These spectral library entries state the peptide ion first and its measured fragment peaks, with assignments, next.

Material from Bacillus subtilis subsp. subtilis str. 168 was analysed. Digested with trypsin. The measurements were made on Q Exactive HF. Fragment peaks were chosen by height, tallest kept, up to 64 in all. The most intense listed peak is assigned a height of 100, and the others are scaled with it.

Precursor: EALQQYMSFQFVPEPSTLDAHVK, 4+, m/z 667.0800
101.071   10 (imm(Q))
103.055   6
104.053   11 (imm(M))
110.072   5 (imm(H))
120.081   100 (imm(F))
129.102   8 (y1-H2O)
130.086   3 (y1-NH3)
136.076   18 (imm(Y))
138.091   4
147.113   4 (y1)
165.102   5
173.092   5 (a2)
185.165   5
187.108   8
197.129   3 (internal VP)
199.108   24 (internal PE-CO)
199.181   7
201.087   8 (b2)
207.113   10 (internal SF-CO)
219.149   11 (internal FV-CO)
227.103   40 (internal PE)
227.175   3
235.108   8 (internal SF)
242.150   7 (internal LQ)
246.181   3 (y2)
247.144   4 (internal FV)
248.140   6 (internal FQ-CO)
257.124   5 (internal QQ)
276.134   19 (internal FQ)
296.160   6 (b3-H2O)
313.187   3 (internal ALQ)
363.166   7 (internal SFQ)
375.203   7 (internal QFV)
383.240   4 (y3)
398.544   4 (y11^3)
423.202   3 (internal FQF)
424.219   6 (b4-H2O)
442.230   3 (b4)
454.277   7 (y4)
467.211   3
484.264   24 (y9^2)
552.278   6 (b5-H2O)
569.305   5 (y5)
570.288   7 (b5)
588.307   3 (y11-H2O^2)
597.312   52 (y11^2)
646.846   12 (y12^2)
682.389   4 (y6)
687.315   3
715.342   7 (b6-H2O)
720.381   7 (y13^2)
733.352   10 (b6)
775.405   3 (y14-H2O^2)
775.900   4 (y14-NH3^2)
783.436   3 (y7)
821.416   3
864.392   4 (b7)
870.469   5 (y8)
892.964   3
933.415   5 (b8-H2O)
951.425   4 (b8)
967.522   32 (y9)
1193.617   23 (y11)
1226.553   3 (b10)
Est. probability: 99%

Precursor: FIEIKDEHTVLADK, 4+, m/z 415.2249
102.055   4 (imm(E))
103.055   5
110.072   14 (imm(H))
116.071   3
120.081   100 (imm(F))
129.102   36 (y1-H2O)
130.086   14 (y1-NH3)
134.045   8
136.076   9
138.091   4
147.113   18 (y1)
173.129   7 (internal TV-CO)
175.119   9
183.113   2 (internal TV-H2O)
185.165   6 (internal VL-CO)
197.128   7
201.123   7 (internal TV)
211.131   9
213.160   5 (internal VL)
215.139   15 (internal IE-CO)
226.118   3
233.113   3
233.165   31 (a2)
243.134   9 (internal IE)
244.166   4
251.150   3
252.121   4
261.160   8 (b2)
262.140   7 (y2)
288.202   2
333.177   8 (y3)
344.976   3
385.191   4
390.202   3 (b3)
398.480   3
398.731   5
409.887   3
410.722   13 (precursor-H2O^4)
410.974   9 (precursor-H2O^4 isotope)
417.563   3
418.201   4
423.567   4 (y11^3)
427.735   3
441.732   7
446.261   11 (y4)
447.737   4 (y8-H2O^2)
450.737   3
454.574   7
456.742   3 (y8^2)
460.577   14
466.581   7 (y12^3)
487.792   3
496.299   3
498.272   13
498.767   3
504.275   11 (y13^3)
504.609   13 (y13^3 isotope)
507.280   4
514.258   4 (y9^2)
545.329   4 (y5)
578.304   3 (y10^2)
617.362   4
634.845   3 (y11^2)
646.377   4 (y6)
Est. probability: 99%